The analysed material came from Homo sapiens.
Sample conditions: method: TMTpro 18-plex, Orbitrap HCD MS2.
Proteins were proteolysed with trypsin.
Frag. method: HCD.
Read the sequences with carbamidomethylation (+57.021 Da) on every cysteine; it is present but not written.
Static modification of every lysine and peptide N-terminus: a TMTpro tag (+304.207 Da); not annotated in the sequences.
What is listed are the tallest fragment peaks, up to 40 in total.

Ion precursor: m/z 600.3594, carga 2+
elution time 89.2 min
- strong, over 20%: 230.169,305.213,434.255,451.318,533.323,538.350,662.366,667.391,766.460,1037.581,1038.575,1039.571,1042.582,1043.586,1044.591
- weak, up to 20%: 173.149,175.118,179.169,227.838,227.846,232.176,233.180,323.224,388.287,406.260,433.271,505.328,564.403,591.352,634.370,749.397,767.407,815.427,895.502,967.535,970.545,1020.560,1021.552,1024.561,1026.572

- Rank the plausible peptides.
  1) EVELHLR (0.90)

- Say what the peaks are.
  - 434.255: b1
- 662.366: b3
- 766.460: y6
- 305.213: tag ion
- 533.323: b2
- 667.391: y5
- 406.260: a1
- 505.328: a2
- 634.370: a3
- 175.118: y1
- 591.352: prec-H2O(2+)

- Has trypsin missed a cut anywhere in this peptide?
  Count: 0.